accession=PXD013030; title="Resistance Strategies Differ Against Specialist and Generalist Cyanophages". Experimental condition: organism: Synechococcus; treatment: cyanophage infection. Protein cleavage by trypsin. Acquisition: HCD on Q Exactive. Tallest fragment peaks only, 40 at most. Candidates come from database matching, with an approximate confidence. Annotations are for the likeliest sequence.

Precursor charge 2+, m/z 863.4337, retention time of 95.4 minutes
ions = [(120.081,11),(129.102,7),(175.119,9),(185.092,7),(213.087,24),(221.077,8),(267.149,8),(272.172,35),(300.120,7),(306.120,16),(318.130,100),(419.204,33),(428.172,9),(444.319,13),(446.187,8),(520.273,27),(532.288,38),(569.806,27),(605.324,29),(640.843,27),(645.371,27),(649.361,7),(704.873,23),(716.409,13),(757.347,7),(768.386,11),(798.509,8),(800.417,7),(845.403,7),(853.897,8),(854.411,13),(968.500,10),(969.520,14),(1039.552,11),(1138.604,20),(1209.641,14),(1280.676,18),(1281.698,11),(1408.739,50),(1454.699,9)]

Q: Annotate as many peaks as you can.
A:
ion	m/z
y2 +DS	221.077
y3 +P	318.130
y4 +Q	446.187
b6	768.386
b8 +SI	968.500
b9^2 +A	520.273
b10 +V	1138.604
b10^2	569.806
b11 +A	1209.641
b11^2	605.324
b12 +A	1280.676
b12^2	640.843
b13 +Q	1408.739
b13^2	704.873
y3-18	300.120
internal PD-28	185.092
internal PD	213.087

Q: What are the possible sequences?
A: KQTC[+57.0215]HISIAVAAQPDS - 0.99